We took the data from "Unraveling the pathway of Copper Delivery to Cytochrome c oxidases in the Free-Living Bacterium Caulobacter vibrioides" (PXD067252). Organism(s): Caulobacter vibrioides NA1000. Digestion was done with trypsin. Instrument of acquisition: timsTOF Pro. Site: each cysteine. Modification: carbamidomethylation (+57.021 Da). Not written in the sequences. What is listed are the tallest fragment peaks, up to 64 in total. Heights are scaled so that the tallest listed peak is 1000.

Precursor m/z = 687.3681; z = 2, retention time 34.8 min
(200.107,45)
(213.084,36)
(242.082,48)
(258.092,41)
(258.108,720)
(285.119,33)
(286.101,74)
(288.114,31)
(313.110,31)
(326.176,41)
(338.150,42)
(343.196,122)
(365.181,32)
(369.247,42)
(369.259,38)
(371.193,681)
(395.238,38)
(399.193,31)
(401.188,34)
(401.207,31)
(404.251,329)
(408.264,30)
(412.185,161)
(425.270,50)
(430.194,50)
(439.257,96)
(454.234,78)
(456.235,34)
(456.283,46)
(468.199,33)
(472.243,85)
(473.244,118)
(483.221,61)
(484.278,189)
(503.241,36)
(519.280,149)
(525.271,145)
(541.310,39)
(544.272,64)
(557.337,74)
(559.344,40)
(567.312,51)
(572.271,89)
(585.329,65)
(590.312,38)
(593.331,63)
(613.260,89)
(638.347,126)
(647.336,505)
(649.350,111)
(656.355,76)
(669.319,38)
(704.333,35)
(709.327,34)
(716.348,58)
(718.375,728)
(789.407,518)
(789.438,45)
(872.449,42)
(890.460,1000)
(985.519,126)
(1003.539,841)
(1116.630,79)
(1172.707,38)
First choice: DAAILTAAGAN(+0.98)SGLK
Match confidence: 99%
Also possible: none
Chemical formula: C58H100N16O22 | Explained intensity: 73% | Backbone bonds with an ion: 9 of 14 | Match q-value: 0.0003 | Measured neutral mass: 1372.722 Da
Fragment annotation: 890.460 is y10 | 1003.539 is y11 | 718.375 is y8 | 258.108 is b3 | 371.193 is b4 | 789.407 is y9 | 647.336 is y7 | 404.251 is y4 | 484.278 is b5 | 519.280 is y5 | 638.347 is b7-H2O | 985.519 is y11-H2O | 343.196 is a4 | 1116.630 is y12 | 656.355 is b7 | 585.329 is b6 | 567.312 is b6-H2O | 456.283 is a5 | 369.247 is internal AAIL | 872.449 is y10-H2O | 590.312 is y6